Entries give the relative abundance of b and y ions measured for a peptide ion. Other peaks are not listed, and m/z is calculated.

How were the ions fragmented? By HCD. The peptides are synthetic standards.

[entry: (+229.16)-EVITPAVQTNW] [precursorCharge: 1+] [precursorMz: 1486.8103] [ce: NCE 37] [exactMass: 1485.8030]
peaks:
205.097|2 y1
319.140|1 y2
359.213|74 b1
458.281|100 b2
571.365|78 b3
672.413|63 b4
769.466|4 b5
815.405|2 y7
840.503|27 b6
939.571|10 b7
1067.630|5 b8

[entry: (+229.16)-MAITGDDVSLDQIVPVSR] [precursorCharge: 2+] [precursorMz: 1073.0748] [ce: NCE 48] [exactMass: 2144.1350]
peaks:
175.119|33 y1
262.151|9 y2
361.211|100 b1
432.248|83 b2
458.272|37 y4
545.332|31 b3
557.341|5 y5
646.380|9 b4
670.425|2 y6
703.401|3 b5
798.483|22 y7
818.428|11 b6
913.510|2 y8
933.455|32 b7
1032.523|4 b8
1119.555|4 b9
1212.695|4 y11
1327.722|2 y12
1347.666|3 b11

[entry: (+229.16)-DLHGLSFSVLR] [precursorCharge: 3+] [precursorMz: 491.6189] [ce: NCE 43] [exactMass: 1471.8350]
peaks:
175.119|32 y1
288.203|5 y2
298.174|72 b3^2
326.684|45 b4^2
345.197|82 b1
383.226|4 b5^2
387.271|5 y3
426.742|4 b6^2
458.281|100 b2
474.303|19 y4
508.288|1 y9^2
595.340|8 b3
621.372|12 y5
652.362|10 b4
708.404|31 y6
765.446|1 b5
821.488|6 y7
878.509|14 y8

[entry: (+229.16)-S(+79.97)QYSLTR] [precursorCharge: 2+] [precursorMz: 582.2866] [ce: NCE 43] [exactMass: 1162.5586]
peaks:
175.119|100 y1
276.167|17 y2
389.251|11 y3
397.169|9 b1
476.283|23 y4
525.227|3 b2
639.346|22 y5
688.290|7 b3
767.405|16 y6
775.323|2 b4

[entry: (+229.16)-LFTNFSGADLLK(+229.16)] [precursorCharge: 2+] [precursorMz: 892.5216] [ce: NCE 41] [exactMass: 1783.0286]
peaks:
343.254|100 b1
376.276|81 y1
489.360|35 y2
490.323|53 b2
591.370|28 b3
602.444|53 y3
705.413|45 b4
717.471|15 y4
788.508|6 y5
845.529|15 y6
852.482|18 b5
932.561|16 y7
939.514|11 b6
996.535|10 b7
1067.572|6 b8
1079.630|9 y8
1182.599|37 b9
1193.673|5 y9
1294.720|5 y10
1295.683|7 b10
1408.767|3 b11
1441.789|4 y11

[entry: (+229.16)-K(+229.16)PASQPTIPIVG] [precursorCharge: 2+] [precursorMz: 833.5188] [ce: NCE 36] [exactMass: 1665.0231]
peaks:
175.108|6 y2
288.192|2 y3
385.245|19 y4
498.329|1 y5
534.334|8 b6^2
584.858|100 b7^2
587.428|41 b1
641.400|28 b8^2
689.927|3 b9^2
746.469|1 b10^2
755.518|3 b3
842.550|5 b4
970.609|17 b5
1168.709|10 b7
1281.793|6 b8

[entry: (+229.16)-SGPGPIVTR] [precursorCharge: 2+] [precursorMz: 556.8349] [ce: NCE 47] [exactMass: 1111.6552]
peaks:
175.119|82 y1
276.167|9 y2
293.190|1 y5^2
317.202|18 b1
374.224|22 b2
375.235|6 y3
471.276|2 b3
488.319|2 y4
528.298|100 b4
585.372|5 y5
625.351|7 b5
642.393|4 y6
738.435|20 b6
739.446|11 y7
796.468|9 y8
837.503|3 b7

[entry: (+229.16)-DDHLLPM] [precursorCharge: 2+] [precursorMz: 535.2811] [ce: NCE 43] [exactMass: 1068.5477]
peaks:
150.058|3 y1
247.111|89 y2
345.197|8 b1
355.687|3 b4^2
360.195|1 y3
460.224|83 b2
597.283|100 b3
710.367|20 b4
823.451|2 b5

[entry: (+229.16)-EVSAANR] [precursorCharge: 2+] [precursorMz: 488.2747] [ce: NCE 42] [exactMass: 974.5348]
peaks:
175.119|100 y1
359.213|40 b1
458.281|13 b2
518.268|19 y5
545.313|60 b3
616.350|99 b4
617.337|57 y6
687.387|40 b5

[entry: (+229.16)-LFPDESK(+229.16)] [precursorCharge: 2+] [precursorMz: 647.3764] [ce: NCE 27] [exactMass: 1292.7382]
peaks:
343.254|88 b1
376.276|9 y1
402.719|5 y5^2
463.308|22 y2
476.253|14 y6^2
490.323|100 b2
592.350|58 y3
702.402|38 b4
707.377|5 y4
804.430|73 y5
831.445|9 b5
918.477|2 b6
951.498|36 y6

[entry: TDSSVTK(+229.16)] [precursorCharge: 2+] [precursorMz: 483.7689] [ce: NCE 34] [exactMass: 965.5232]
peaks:
217.082|29 b2
304.114|8 b3
376.276|22 y1
391.146|3 b4
477.323|100 y2
490.214|1 b5
576.392|26 y3
663.424|17 y4
750.456|19 y5

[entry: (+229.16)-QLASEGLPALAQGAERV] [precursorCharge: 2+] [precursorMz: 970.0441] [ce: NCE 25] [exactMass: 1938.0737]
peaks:
358.229|29 b1
471.313|29 b2
542.350|43 b3
629.382|14 b4
730.384|14 y7
758.425|43 b5
815.446|14 b6
911.505|29 b16^2
928.530|100 b7
1011.558|100 y10
1181.664|57 y12
1209.704|14 b10
1310.706|14 y13
1397.738|43 y14
1468.775|43 y15
1581.859|29 y16